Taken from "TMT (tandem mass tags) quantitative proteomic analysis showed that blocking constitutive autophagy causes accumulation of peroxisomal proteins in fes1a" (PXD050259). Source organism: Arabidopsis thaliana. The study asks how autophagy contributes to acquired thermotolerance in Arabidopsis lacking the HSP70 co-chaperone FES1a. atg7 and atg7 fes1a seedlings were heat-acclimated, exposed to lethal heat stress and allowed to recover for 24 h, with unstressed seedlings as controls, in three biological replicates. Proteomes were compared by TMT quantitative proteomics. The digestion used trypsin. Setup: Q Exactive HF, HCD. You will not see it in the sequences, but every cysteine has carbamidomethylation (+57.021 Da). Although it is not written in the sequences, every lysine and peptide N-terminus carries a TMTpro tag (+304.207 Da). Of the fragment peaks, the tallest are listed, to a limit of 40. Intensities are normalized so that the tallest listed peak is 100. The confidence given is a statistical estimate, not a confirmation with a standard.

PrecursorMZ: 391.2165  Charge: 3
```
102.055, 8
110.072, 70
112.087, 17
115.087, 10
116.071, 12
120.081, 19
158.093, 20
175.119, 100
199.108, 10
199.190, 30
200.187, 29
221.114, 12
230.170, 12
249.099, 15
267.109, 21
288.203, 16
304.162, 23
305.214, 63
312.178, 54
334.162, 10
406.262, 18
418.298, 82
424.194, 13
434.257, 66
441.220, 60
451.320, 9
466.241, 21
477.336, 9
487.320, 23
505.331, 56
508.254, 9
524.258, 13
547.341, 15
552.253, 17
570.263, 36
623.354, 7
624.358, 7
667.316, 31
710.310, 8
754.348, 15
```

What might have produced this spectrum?
1) LSPEHER | 99%

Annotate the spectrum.
175.119 is y1 | 418.298 is b1 | 110.072 is imm(H) | 305.214 is whole tag | 441.220 is y3 | 505.331 is b2 | 570.263 is y4 | 667.316 is y5 | 304.162 is y2 | 487.320 is b2-H2O | 267.109 is internal EH | 158.093 is y1-NH3 | 112.087 is imm(R-NH3) | 552.253 is y4-H2O | 249.099 is internal EH-H2O | 754.348 is y6 | 424.194 is y3-NH3 | 221.114 is y3^2+ | 334.162 is y5^2+ | 477.336 is a2 | 102.055 is imm(E)

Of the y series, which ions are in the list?
y1, y2, y3, y4, y5 and y6.

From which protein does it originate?
Protein DCL homolog, chloroplastic (DCL, Q9C642), residues 130 to 136; it is shared, with other genes numbering 3.

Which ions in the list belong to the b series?
b1 and b2.

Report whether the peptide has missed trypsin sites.
No.